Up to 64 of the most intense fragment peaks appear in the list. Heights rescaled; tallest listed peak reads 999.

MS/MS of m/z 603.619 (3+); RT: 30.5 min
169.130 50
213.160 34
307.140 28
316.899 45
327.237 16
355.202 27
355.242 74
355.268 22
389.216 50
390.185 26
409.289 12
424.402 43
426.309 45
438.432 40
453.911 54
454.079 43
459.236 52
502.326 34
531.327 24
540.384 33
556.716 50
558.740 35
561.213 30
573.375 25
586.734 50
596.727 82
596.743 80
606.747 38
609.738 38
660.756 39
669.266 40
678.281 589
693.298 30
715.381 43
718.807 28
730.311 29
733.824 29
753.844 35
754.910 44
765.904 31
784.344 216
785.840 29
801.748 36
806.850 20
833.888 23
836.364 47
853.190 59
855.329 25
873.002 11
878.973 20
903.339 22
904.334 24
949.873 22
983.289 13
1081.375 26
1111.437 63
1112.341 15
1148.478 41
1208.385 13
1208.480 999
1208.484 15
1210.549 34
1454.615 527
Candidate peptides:
#1 AAVIVFPGSNC(cam)DRDC(cam)K (secure)
Modifications: carbamidomethylation on C11 and carbamidomethylation on C15; Molecular formula: C75H121N23O25S2; Backbone bonds with an ion: 8 of 15; Protein's organism: Caulobacter vibrioides; Neutral mass: 1807.835 Da
Fragment ions: y10 (1208.48) | y11²⁺ (678.28) | y12 (1454.62) | y13²⁺ (784.34) | y9 (1111.44) | y11-H2O²⁺ (669.27) | internal-VI (213.16) | y5 (693.30) | y2 (307.14) | y12-H2O²⁺ (718.81) | y14²⁺ (833.89)

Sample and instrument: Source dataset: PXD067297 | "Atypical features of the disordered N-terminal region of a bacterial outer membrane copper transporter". Sample origin: Caulobacter vibrioides NA1000. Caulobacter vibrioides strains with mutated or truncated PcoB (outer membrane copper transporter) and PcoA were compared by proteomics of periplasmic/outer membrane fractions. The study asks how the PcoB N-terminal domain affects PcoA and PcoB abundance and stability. The sample: strain: NA1000; medium: PYE. Protein cleavage by trypsin. Measurements were performed with timsTOF Pro as the instrument.